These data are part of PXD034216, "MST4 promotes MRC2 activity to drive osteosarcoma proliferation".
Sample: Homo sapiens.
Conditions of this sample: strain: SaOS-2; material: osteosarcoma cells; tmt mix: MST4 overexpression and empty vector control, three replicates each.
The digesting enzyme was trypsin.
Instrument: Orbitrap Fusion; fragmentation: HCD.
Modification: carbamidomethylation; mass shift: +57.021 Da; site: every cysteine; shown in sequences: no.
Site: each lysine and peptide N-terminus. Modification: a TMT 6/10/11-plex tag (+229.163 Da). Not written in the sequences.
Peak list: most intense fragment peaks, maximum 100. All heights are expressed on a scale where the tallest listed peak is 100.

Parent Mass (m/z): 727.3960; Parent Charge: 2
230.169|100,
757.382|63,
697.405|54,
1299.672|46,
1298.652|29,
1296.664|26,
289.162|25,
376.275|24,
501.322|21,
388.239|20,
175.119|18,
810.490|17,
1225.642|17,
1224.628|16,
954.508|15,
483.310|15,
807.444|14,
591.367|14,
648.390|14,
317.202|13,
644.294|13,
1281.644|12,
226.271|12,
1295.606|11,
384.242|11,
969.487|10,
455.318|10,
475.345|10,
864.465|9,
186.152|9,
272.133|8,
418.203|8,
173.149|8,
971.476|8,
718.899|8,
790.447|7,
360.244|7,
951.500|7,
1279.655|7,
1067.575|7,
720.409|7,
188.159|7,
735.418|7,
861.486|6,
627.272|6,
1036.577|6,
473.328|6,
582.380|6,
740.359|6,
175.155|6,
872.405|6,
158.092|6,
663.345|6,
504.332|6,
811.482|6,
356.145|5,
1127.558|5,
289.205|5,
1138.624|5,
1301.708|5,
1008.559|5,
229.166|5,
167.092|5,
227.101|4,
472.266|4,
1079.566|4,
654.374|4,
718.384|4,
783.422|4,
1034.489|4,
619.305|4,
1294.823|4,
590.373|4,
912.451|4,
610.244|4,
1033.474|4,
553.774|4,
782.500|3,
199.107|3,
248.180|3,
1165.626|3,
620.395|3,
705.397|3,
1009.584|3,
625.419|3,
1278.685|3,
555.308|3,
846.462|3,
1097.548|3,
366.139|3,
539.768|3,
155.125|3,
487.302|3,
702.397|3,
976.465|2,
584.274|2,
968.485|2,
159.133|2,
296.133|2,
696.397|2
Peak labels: 175.119 is y1 +R; 289.162 is y2 +N; 418.203 is y3 +E; 644.294 is y5 +PE; 757.382 is y6 +L; 872.405 is y7 +D; 971.476 is y8 +V; 1127.558 is y10 +GV; 384.242 is b2 +PG; 483.310 is b3 +V; 582.380 is b4 +V; 697.405 is b5 +D; 810.490 is b6 +L; 1036.577 is b8 +PE; 1165.626 is b9 +E; 1279.655 is b10 +N; 158.092 is y1-17; 272.133 is y2-17; 627.272 is y5-17; 740.359 is y6-17; 455.318 is a3; 718.384 is prec-18^2+; 356.145 is PEE internal; 230.169 is intact tag
Proposed peptide: PGVVDLPEENR
Probability: 99%
Other possibilities: nothing close
Modifications: only the fixed ones; Molecular formula: C60[13C]4H105N16[15N]O21; Calculated monoisotopic mass: 1452.7775 Da; Mass error: -0.1 ppm; Bond coverage: 9 of 10; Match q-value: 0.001; Organism: Homo sapiens; Measured neutral mass: 1452.777 Da; Order not fixed by the main ion series: P7-E8